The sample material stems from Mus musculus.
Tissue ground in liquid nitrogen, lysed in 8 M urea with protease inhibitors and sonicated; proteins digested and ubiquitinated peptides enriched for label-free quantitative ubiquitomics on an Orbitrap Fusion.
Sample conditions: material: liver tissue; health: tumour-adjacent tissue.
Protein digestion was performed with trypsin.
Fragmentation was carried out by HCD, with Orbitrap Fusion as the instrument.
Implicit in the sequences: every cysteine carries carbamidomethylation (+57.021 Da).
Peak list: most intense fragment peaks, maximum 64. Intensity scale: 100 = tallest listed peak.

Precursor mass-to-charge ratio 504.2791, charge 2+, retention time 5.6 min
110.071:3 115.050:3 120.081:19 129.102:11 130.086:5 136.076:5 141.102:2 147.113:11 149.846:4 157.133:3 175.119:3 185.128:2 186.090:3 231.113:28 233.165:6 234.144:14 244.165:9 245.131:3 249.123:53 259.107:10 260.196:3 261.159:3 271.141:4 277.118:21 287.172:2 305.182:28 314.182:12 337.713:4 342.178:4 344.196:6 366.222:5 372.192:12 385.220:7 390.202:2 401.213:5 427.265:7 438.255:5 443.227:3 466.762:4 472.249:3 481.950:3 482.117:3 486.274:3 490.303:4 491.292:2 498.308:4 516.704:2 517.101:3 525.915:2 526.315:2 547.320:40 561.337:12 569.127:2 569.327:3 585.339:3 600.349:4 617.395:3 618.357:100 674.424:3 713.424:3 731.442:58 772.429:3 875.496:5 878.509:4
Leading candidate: EFIAK(gg)ASK
ID confidence: very strong
Could also be: none found
Mods: a diglycine remnant of ubiquitin on K5
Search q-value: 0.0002
Protein match: RCC1 and BTB domain-containing protein 1 (Rcbtb1, Q6NXM2)
Organism: Mus musculus
Measured neutral mass: 1006.544 Da
Ions assigned: 147.113 is y1+, 234.144 is y2+, 305.182 is y3+, 547.320 is y4+, 618.357 is y5+, 731.442 is y6+, 366.222 is y6++, 878.509 is y7+, 277.118 is b2+, 390.202 is b3+, 129.102 is y1-H2O+, 130.086 is y1-NH3+, 287.172 is y3-H2O+, 600.349 is y5-H2O+, 713.424 is y6-H2O+, 259.107 is b2-H2O+, 372.192 is b3-H2O+, 443.227 is b4-H2O+, 249.123 is a2+, 157.133 is int. IA-CO, 185.128 is int. IA, 233.165 is int. FI-CO, 261.159 is int. FI, 314.182 is int. AK(gg), 385.220 is int. AK(gg)A, 401.213 is int. K(gg)AS, 427.265 is int. IAK(gg), 472.249 is int. AK(gg)AS, 120.081 is immonium F